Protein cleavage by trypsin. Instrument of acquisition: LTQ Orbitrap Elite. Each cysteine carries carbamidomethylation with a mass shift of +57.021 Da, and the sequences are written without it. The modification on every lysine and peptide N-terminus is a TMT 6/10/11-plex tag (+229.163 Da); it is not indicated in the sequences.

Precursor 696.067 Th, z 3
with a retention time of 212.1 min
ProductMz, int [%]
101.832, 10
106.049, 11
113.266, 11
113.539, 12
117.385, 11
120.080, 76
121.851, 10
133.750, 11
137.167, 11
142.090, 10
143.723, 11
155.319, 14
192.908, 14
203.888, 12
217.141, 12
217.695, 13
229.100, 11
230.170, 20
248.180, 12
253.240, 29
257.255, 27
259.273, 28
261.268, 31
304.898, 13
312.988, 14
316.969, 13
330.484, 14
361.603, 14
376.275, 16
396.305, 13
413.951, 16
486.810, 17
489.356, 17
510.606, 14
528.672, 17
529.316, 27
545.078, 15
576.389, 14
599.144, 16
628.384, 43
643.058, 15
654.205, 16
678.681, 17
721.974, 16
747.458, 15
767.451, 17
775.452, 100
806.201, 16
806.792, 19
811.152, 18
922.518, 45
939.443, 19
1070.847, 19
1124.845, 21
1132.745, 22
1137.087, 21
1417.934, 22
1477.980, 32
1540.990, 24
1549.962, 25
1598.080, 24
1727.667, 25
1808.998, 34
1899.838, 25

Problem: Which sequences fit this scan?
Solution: IADVFFVVDTSSSLK
ID confidence: 0.99

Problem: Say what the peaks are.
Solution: b(5) at 775.45 | imm(F) at 120.08 | b(6) at 922.52 | b(4) at 628.38 | b(3) at 529.32 | tag ion at 230.17 | y(2) at 489.36 | y(1) at 376.28 | a(5) at 747.46 | y(3) at 576.39

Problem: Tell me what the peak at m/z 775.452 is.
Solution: What appears at m/z 775.452 is b(5), namely the first 5 residues (IADVF), charge 1+.